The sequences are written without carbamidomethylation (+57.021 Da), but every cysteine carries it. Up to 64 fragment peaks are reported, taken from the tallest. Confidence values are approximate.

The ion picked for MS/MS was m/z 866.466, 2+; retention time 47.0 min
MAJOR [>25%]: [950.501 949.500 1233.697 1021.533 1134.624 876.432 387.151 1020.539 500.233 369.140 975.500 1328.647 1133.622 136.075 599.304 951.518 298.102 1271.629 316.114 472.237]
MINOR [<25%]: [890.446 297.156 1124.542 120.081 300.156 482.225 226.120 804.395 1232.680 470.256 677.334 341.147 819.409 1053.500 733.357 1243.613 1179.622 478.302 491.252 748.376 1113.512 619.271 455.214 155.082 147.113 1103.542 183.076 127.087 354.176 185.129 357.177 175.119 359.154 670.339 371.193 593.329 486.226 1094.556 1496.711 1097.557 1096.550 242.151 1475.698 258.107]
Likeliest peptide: EADAIVIAPASTDFLAK - confident
Mods: none | Share of listed intensity explained: 48%
Annotated peaks:
120.081  imm F
147.113  y1
183.076  b2-H2O
258.107  internal ADA
298.102  b3-H2O
300.156  internal DAI
316.114  b3
357.177  internal PAST
359.154  a4
369.140  b4-H2O
371.193  internal ADAI
387.151  b4
472.237  a5
478.302  y4
482.225  b5-H2O
500.233  b5
593.329  y5
599.304  b6
619.271  internal PASTDF
949.500  y9
950.501  y9 13C
951.518  b10
1020.539  y10
1133.622  y11
1232.680  y12

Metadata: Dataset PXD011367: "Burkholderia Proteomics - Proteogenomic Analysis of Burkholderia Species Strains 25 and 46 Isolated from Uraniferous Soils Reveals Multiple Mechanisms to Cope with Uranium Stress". The biological source of the sample is Burkholderia sp. H5.7(2011). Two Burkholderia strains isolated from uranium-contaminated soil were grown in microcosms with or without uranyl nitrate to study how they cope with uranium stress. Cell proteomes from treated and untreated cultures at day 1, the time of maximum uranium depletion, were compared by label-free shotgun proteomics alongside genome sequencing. The sample: strain: SRS-46; genome: SAMN08567954; material: cells; treatment: uranyl nitrate; dose: 1000 µM uranium; time: 1 day; medium: 4 M medium with 0.04% yeast extract. Cleavage enzyme: trypsin. Instrument = Q Exactive.